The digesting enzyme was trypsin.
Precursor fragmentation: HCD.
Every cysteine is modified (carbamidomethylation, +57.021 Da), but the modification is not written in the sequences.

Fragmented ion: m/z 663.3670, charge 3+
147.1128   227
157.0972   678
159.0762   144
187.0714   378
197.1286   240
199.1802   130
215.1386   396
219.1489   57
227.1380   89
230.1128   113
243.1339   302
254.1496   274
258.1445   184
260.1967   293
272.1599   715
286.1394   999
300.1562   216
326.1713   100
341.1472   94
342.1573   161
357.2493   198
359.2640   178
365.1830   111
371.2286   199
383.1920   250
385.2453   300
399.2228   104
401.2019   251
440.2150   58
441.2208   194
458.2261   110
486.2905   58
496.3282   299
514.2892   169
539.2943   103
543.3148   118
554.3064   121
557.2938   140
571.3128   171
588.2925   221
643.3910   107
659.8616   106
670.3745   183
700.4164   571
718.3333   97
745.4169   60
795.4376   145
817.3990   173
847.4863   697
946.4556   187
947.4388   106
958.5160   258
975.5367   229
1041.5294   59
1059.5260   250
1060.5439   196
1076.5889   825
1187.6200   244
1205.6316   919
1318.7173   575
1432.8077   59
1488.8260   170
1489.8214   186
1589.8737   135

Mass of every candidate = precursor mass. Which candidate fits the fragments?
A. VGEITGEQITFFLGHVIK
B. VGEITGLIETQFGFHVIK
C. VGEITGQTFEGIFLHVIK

Option: B; peptide: VGEITGLIETQFGFHVIK. b and y ions matched to peaks: 11 for A, 20 for B and 11 for C.

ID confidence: secure
Peak identities:
- 147.1128: y1
- 157.0972: b2
- 159.0762: internal TG
- 187.0714: internal GE
- 197.1286: internal IT-H2O
- 215.1386: internal IT
- 230.1128: internal TQ
- 243.1339: internal EI
- 254.1496: internal ITG-H2O
- 258.1445: a3
- 260.1967: y2
- 272.1599: internal ITG
- 286.1394: b3
- 300.1562: internal GEI
- 342.1573: internal GFH
- 359.2640: y3
- 371.2286: a4
- 385.2453: internal ITGL
- 399.2228: b4
- 401.2019: internal GEIT
- 496.3282: y4
- 557.2938: b6
- 643.3910: y5
- 659.8616: y11++
- 670.3745: b7
- 700.4164: y6
- 795.4376: y14++
- 847.4863: y7
- 958.5160: y8-NH3
- 975.5367: y8
- 1076.5889: y9
- 1187.6200: y10-H2O
- 1205.6316: y10
- 1318.7173: y11
- 1488.8260: y13
- 1489.8214: y13 13C
- 1589.8737: y14